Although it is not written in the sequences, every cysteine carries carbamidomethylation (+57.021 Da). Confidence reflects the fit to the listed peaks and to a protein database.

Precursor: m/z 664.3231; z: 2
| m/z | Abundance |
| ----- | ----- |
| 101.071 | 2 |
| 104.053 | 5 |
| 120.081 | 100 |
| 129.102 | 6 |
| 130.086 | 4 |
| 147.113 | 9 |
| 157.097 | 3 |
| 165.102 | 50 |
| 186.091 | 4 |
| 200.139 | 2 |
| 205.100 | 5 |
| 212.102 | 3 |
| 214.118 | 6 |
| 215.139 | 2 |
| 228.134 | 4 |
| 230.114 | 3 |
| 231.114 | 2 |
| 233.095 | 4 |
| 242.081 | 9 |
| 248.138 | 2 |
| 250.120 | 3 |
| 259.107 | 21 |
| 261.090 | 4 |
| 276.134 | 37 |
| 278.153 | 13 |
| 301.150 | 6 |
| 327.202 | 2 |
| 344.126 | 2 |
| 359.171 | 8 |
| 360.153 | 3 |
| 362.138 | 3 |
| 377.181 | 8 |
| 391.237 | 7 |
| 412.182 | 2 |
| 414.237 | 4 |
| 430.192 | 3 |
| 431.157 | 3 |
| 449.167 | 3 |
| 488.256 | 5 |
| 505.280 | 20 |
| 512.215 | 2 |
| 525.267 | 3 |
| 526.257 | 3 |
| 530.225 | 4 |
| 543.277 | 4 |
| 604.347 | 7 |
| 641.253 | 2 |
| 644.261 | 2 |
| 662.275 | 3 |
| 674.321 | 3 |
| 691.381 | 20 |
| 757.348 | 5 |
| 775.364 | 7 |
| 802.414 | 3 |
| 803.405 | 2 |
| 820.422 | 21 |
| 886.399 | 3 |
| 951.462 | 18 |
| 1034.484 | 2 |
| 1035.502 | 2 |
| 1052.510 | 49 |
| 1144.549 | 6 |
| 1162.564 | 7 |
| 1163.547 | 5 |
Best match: FQTMESVNLMK
Confidence: near certain
PTMs: none
Monoisotopic mass: 1326.6312 Da
Precursor mass error: +0.3 ppm
Share of listed intensity explained: 77%
Cleavages seen: 9 of 10
Precursor neutral mass: 1326.632 Da
Residues whose order the peaks leave open: F1-Q2
Peak labels: imm(Q) 101.07 | imm(M) 104.05 | imm(F) 120.08 | y1-H2O 129.10 | y1-NH3 130.09 | y1 147.11 | int(NL-CO) 200.14 | int(TM-CO) 205.10 | int(QT-H2O) 212.10 | int(VN) 214.12 | int(NL) 228.13 | int(QT) 230.11 | int(TM) 233.10 | a2 248.14 | b2-NH3 259.11 | int(ME) 261.09 | b2 276.13 | y2 278.15 | int(SVN) 301.15 | int(VNL) 327.20 | int(TME-H2O) 344.13 | b3-H2O 359.17 | b3-NH3 360.15 | int(TME) 362.14 | b3 377.18 | y3 391.24 | int(SVNL) 414.24 | int(ESVN) 430.19 | int(TMES) 449.17 | y4-NH3 488.26 | y4 505.28 | y5 604.35 | y6 691.38 | y7-H2O 802.41 | y7 820.42 | y8 951.46 | y9 1052.51 | y10-H2O 1162.56 | y10-NH3 1163.55

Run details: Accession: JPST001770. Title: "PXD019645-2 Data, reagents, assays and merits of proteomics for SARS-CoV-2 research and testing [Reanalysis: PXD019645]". Protease for the digest: trypsin. The instrument in this experiment was Orbitrap Fusion Lumos.